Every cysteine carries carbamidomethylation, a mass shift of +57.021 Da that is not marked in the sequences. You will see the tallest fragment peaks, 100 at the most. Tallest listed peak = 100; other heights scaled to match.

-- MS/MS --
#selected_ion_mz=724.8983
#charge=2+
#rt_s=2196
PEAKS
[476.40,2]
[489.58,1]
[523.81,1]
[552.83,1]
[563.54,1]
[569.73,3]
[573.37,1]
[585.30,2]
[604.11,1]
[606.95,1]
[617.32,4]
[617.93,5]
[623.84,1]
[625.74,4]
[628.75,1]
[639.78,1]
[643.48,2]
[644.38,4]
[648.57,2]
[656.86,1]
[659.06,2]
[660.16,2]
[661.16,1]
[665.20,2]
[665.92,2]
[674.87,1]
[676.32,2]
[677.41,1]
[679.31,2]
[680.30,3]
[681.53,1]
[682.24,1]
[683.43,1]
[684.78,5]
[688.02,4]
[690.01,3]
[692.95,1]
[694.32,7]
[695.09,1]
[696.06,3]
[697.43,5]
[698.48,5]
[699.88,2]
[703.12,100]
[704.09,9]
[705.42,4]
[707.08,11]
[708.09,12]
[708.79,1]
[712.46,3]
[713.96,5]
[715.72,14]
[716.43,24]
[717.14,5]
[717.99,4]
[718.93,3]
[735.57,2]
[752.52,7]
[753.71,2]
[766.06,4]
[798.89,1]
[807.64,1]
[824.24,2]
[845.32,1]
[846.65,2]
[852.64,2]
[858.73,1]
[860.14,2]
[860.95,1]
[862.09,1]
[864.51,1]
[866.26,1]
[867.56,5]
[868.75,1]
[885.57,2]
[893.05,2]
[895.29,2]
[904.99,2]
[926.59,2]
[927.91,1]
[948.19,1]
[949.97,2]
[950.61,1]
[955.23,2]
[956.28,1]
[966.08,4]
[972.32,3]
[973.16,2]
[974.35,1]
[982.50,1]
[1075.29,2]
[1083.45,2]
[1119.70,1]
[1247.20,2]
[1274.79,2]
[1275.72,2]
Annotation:
prec-H2O++ 715.72
y6 752.52
y7 867.56
b6 697.43
b6-NH3 680.30
b11 1274.79
b6-H2O 679.31
y6 isotope 753.71
b11 isotope 1275.72
y7 isotope 868.75
Sequence: TPNIRDIYTLSR (50%); TPNIRDLYTLSR (50%)
Measured neutral mass: 1447.782 Da

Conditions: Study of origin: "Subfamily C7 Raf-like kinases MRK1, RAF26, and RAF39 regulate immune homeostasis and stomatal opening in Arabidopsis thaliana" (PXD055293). The sample is from Arabidopsis thaliana. Affinity proteomics to find proteins associated with the calcium-dependent protein kinase CPK28 in Arabidopsis. YFP-tagged CPK28 was immunoprecipitated from complementing transgenic lines and compared with control baits CPK5-YFP, NSL1-YFP and Lti6B-GFP across three independent experimental replicates. Recorded for this sample: extract: anti-GFP immunoprecipitation. Proteolysis was carried out with trypsin. The data come from Orbitrap Fusion. MS2 resolution: low (0.5 m/z tolerance).